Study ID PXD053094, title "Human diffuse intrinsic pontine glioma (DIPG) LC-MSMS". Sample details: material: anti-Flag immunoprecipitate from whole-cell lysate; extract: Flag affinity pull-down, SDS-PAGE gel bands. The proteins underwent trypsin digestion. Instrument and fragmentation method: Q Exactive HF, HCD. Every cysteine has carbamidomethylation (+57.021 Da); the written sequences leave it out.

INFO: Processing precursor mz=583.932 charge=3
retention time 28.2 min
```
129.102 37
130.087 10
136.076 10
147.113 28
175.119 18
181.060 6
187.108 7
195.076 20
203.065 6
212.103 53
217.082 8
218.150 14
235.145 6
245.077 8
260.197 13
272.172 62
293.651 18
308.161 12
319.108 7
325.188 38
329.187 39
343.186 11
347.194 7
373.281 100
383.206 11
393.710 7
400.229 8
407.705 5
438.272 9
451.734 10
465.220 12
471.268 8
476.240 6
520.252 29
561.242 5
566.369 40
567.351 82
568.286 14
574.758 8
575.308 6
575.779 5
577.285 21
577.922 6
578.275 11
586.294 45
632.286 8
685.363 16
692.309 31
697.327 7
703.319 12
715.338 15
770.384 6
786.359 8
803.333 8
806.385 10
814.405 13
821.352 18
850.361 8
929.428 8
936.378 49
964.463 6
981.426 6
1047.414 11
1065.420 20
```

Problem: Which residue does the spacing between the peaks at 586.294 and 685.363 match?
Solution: The step is 99.069; valine (V) has residue mass 99.068 and matches it.

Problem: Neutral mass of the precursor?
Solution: (m/z − 1.00728) × 3 = 1748.774 Da.

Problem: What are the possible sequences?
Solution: RKDADVEDEDTEEAK, 0.99

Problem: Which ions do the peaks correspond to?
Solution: 147.113 (y1 +K), 218.150 (y2 +A), 347.194 (y3 +E), 476.240 (y4 +E), 577.285 (y5 +T), 692.309 (y6 +D), 821.352 (y7 +E), 936.378 (y8 +D), 1065.420 (y9 +E), 400.229 (b3 +RKD), 471.268 (b4 +A), 586.294 (b5 +D), 293.651 (b5++), 685.363 (b6 +V), 343.186 (b6++), 814.405 (b7 +E), 407.705 (b7++), 929.428 (b8 +D), 465.220 (b8++), 129.102 (y1-H2O), 130.087 (y1-NH3), 1047.414 (y9-H2O), 383.206 (b3-NH3), 568.286 (b5-H2O), 577.922 (precursor-H2O+++)

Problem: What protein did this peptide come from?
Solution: RNA helicase aquarius (AQR, O60306), residues 761 to 775.

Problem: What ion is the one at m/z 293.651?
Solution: At m/z 293.651 the ion is b5++, which denotes the first 5 residues (RKDAD), charge 2+.

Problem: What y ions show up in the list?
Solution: y1, y2, y3, y4, y5, y6, y7, y8 and y9.

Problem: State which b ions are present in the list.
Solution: b3, b4, b5, b6, b7 and b8.